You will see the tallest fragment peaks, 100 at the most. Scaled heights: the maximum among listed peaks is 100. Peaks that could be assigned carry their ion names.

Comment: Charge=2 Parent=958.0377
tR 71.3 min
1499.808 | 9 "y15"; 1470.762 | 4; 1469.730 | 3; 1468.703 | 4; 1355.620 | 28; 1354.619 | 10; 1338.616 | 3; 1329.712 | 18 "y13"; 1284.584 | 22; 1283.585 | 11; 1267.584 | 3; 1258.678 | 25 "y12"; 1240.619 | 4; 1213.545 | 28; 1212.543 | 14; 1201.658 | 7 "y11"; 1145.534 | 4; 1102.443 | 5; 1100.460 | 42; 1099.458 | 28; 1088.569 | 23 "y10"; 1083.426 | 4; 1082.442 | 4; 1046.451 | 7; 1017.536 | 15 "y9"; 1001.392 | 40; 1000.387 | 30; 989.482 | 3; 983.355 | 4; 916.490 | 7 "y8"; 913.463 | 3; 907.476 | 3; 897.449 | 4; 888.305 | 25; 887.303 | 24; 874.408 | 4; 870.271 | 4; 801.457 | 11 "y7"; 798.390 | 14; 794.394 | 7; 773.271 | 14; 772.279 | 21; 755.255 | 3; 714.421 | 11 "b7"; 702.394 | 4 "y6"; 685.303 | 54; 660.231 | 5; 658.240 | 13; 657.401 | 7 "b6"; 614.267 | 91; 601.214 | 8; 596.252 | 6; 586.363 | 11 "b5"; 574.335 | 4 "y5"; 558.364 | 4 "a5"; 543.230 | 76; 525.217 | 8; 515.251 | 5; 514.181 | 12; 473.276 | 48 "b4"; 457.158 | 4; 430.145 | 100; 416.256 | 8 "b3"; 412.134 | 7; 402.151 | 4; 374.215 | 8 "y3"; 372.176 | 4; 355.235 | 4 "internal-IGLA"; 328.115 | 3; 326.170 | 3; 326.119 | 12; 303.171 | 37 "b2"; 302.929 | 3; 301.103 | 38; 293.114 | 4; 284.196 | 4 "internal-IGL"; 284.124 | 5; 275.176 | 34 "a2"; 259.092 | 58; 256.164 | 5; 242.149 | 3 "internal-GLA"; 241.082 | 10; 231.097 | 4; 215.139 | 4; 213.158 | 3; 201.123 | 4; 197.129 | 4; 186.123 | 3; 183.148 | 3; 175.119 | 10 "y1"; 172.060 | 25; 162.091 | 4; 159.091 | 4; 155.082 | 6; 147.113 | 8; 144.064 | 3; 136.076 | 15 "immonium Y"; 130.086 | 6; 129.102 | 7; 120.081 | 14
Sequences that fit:
#1 [Delta:H(2)C(2)]-LYIGLAGLATDVQTVAQR [0.85]
Mods: an acetaldehyde adduct on the N-terminus
Monoisotopic mass: 1914.0575 Da
Precursor error: +1.8 ppm
Matched intensity: 23%
Bond coverage: 14 of 17
Protein's organism: Homo sapiens

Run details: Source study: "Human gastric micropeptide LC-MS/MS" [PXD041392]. In terms of species, the sample is from Homo sapiens. Conditions of this sample: extract: 3-10 kDa ultrafiltration fraction. The proteins had been digested by trypsin. Spectra from Orbitrap Fusion Lumos, fragmentation method HCD.